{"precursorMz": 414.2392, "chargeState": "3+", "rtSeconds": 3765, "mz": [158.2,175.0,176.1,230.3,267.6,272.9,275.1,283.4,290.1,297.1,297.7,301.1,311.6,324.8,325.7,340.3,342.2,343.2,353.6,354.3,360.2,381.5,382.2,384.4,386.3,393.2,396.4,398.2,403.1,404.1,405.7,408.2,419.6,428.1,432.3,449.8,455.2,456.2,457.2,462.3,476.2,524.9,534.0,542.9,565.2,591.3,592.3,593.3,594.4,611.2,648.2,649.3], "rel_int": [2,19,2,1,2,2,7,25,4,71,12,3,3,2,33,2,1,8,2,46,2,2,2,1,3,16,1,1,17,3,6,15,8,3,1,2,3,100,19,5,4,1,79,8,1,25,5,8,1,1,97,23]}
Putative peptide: (tmt)-ILHGGMIDR - secure
Chemical formula: C51[13C]4H94N15[15N]O14S; Error: -0.2 ppm
Labelled peaks: 456.2 is b(2), 648.2 is y(6), 534.0 is b(8)^2 or y(4), 297.1 is b(3)^2, 354.3 is b(5)^2, 325.7 is b(4)^2, 591.3 is y(5), 649.3 is y(6) isotope, 175.0 is y(1), 457.2 is b(2) isotope, 403.1 is y(3), 393.2 is y(7)^2, 408.2 is prec-18^3, 343.2 is b(1), 419.6 is b(6)^2, 593.3 is b(3), 592.3 is y(5) isotope, 476.2 is b(7)^2, 290.1 is y(2), 404.1 is y(3) isotope, 267.6 is y(4)^2, 594.4 is b(3) isotope

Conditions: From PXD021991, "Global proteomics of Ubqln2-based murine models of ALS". Organisms in this study: Homo sapiens and Mus musculus. Recorded for this sample: material: hippocampus; tmt channels: Ubqln2 knockout and wild type littermates mixed; method: TMT10-plex SPS-MS3, Orbitrap Fusion; fraction: 11. Cleaved with trypsin. For these spectra the fragmentation method was CID. Low-resolution MS/MS; allow 0.5 m/z on fragment masses.